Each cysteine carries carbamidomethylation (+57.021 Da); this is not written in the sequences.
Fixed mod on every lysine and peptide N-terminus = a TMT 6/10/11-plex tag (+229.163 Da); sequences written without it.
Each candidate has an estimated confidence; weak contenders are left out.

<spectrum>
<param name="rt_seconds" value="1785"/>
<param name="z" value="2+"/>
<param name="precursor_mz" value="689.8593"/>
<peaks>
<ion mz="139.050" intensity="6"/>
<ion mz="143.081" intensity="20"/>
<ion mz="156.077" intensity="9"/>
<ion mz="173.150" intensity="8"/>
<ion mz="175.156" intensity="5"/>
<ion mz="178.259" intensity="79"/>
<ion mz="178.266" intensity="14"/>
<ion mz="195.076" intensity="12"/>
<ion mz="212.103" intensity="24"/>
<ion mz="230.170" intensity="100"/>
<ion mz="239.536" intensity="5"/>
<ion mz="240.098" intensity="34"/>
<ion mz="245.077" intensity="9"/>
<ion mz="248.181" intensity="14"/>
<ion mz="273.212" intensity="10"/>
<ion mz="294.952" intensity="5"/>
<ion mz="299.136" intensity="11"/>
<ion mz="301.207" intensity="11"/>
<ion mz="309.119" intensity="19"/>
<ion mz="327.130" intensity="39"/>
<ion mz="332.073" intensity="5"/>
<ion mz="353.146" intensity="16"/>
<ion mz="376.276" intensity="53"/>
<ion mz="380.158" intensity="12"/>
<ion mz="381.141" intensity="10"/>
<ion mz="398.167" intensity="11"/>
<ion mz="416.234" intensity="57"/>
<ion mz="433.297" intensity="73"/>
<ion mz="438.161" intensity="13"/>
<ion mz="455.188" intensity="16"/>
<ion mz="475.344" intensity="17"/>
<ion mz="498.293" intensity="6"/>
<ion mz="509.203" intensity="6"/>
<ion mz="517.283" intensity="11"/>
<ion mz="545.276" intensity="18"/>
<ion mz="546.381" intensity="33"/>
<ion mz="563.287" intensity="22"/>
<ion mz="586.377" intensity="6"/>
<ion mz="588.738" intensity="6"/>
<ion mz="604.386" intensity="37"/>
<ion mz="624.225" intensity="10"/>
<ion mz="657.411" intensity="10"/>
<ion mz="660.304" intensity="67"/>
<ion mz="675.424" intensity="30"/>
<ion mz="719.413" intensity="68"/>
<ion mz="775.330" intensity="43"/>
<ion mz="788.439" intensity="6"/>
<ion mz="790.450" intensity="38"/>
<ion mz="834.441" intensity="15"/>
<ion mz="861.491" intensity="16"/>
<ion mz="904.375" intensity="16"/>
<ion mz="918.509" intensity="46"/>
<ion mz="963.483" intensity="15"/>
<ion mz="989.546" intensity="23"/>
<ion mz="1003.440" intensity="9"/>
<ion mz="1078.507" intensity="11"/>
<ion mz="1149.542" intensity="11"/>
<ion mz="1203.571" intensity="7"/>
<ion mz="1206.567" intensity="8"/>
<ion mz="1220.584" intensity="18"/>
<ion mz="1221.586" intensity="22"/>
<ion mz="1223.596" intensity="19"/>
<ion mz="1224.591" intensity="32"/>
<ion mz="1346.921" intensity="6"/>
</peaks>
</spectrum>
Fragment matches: y1 +K at 376.28, y2 +V at 475.34, y3 +E at 604.39, y4 +D at 719.41, y5 +N[+0.9840] at 834.44, y6 +E at 963.48, y7 +D at 1078.51, b1 +A at 301.21, b2 +D at 416.23, b3 +E at 545.28, b4 +N[+0.9840] at 660.30, b5 +D at 775.33, b6 +E at 904.38, b7 +V at 1003.44, y3-H2O at 586.38, a1 at 273.21, a3 at 517.28, intact tag at 230.17
Rank 1: ADEN[+0.9840]DEVK
Posterior probability: 99%
Modifications: deamidation on N4 | Formula: C52[13C]8H97N11[15N]2O23 | Intensity explained: 40% | Bond coverage: 7 of 7 | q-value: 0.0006 | Neutral mass: 1377.704 Da

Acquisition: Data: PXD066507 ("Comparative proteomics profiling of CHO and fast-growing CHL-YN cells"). Species of origin: Cricetulus griseus. RIPA lysis, DTT/iodoacetamide, SP3 cleanup, on-bead trypsin digestion, TMT10plex labelling, pooling, basic reversed-phase fractionation into 24 fractions; nanoLC C18 90 min gradient, Orbitrap Fusion Lumos, data-dependent top-15 HCD MS2. The sample: tmt channels: CHO-K1-IgG cells, CHL-YN-IgG cells, lung tissue (triplicates); fraction: 23. Proteins were digested with trypsin. Spectra from Orbitrap Fusion Lumos, fragmentation method HCD.